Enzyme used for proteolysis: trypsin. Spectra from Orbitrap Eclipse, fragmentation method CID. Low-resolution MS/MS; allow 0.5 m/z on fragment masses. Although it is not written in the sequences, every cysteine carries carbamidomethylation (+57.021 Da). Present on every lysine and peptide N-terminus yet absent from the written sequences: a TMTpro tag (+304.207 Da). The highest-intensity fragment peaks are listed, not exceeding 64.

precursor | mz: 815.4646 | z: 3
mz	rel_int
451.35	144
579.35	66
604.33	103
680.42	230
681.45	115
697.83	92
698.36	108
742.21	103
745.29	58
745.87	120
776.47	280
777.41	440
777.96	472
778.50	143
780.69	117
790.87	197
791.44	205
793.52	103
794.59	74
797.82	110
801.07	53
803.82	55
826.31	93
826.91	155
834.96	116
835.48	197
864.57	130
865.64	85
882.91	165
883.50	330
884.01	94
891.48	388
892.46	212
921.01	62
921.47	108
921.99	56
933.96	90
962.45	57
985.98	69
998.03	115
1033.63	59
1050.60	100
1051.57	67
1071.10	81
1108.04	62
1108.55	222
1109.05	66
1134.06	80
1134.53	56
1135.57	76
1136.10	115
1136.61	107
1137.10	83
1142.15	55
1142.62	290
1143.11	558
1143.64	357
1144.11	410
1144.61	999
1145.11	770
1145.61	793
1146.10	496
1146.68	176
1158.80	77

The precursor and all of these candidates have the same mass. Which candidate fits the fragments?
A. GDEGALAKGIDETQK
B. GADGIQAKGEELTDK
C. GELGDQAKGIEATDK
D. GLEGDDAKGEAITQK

Option D. b and y ion matches: 7 for A, 4 for B, 7 for C and 21 for D.

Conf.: 99%
Peaks accounted for: {"451.35": "y1", "579.35": "y2", "604.33": "b3", "680.42": "y3", "681.45": "y3 iso1", "697.83": "b8++", "742.21": "y8++", "776.47": "b5", "777.96": "y9++", "790.87": "b10++", "793.52": "y4", "835.48": "y10++", "864.57": "y5", "865.64": "y5 iso1", "882.91": "b12++", "891.48": "b6", "921.01": "y12++", "962.45": "b7", "998.03": "b14++", "1050.60": "y7", "1051.57": "y7 iso1"}